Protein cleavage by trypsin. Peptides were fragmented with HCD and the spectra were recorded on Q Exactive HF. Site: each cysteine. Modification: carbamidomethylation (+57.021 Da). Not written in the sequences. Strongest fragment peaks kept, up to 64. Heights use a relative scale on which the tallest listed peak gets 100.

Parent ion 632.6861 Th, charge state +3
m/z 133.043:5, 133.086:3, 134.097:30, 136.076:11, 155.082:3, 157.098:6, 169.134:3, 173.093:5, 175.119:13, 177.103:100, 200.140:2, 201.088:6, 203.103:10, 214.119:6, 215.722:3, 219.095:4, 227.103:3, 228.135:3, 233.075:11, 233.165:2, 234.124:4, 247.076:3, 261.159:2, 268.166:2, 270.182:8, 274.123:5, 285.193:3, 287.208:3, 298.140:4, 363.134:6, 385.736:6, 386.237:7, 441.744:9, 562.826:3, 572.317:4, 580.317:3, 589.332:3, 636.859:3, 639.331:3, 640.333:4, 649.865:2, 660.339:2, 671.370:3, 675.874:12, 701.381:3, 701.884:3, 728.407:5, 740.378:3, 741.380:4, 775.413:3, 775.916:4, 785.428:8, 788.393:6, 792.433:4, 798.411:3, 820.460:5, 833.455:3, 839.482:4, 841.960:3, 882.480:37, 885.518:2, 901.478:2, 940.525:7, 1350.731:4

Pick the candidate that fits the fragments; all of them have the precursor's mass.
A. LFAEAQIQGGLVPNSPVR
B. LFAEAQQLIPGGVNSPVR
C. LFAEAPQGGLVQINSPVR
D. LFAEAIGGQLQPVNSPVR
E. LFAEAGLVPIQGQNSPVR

Answer B: LFAEAQQLIPGGVNSPVR.

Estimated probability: 99%
Peaks accounted for:
- y9, 882.480
- y1, 175.119
- y9(2+), 441.744
- y8, 785.428
- b7, 788.393
- int GGV, 214.119
- y7, 728.407
- y5, 572.317
- b6, 660.339
- int IPG, 268.166
- a2, 233.165
- b8, 901.478
- b2, 261.159